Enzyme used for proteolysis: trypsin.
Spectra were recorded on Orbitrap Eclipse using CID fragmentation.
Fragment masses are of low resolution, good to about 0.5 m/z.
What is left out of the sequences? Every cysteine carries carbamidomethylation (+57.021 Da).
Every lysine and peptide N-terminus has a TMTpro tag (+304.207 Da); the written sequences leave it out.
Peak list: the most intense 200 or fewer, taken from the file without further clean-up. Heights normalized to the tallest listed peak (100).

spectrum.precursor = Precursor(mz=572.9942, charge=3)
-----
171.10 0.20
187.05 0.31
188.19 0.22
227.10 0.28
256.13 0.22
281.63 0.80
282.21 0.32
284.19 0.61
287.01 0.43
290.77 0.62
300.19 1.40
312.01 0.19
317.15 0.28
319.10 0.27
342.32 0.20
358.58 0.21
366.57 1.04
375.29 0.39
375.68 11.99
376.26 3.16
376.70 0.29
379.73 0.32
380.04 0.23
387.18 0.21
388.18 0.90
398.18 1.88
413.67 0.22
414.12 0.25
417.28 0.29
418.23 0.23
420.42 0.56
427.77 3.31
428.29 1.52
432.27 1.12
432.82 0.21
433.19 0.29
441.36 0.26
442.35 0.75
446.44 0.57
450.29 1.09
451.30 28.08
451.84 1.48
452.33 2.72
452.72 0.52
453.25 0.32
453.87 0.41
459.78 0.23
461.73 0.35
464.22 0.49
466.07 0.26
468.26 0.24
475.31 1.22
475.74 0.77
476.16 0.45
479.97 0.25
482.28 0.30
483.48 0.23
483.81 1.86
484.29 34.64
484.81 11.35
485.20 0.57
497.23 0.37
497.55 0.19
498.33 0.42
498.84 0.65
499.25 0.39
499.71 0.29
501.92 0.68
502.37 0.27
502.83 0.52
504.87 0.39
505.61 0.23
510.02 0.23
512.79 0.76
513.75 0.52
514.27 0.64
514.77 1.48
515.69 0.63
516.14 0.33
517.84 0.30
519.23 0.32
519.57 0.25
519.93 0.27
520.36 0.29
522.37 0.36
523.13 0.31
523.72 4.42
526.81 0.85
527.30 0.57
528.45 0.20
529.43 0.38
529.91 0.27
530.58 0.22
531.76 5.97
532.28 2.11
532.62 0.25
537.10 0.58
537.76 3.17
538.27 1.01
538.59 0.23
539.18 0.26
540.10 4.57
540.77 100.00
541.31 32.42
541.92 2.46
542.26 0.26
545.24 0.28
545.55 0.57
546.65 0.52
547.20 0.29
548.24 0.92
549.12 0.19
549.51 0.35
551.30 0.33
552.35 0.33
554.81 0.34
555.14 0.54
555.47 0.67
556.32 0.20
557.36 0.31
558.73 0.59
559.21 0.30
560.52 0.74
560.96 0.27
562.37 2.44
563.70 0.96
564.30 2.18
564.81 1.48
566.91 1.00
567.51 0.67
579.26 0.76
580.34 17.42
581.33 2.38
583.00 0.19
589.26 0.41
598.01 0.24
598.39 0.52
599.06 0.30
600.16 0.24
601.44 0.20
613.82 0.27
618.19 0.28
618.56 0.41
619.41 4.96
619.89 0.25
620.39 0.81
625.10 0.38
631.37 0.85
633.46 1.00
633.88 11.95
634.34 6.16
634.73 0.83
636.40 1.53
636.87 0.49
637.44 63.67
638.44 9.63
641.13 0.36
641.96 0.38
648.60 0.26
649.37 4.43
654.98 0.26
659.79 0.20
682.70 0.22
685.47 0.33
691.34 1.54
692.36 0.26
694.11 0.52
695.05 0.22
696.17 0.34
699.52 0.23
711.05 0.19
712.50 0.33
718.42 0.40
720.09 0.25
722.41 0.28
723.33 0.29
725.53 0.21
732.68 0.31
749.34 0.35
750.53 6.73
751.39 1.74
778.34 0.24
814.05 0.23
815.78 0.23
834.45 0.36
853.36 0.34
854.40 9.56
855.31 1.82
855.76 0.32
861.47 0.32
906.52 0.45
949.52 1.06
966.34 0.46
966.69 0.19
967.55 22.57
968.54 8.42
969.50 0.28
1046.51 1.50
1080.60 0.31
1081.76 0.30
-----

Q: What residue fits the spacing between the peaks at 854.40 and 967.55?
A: The distance between the peaks is 113.15, which fits the residue mass of leucine or isoleucine (L/I), 113.08.

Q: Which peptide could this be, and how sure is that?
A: {"DVGDYLIGEK": "99%"}

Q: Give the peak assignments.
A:
y4++ 375.68
b5++ 427.77
y1+ 451.30
b6++ 484.29
b7-H2O++ 531.76
b7++ 540.77
y2+ 580.34
y2+ 13C 581.33
y3-H2O+ 619.41
b9++ 633.88
y3+ 637.44
y3+ 13C 638.44
y9++ 649.37
y4+ 750.53
y4+ 13C 751.39
b5+ 854.40
b5+ 13C 855.31
b6+ 967.55
b6+ 13C 968.54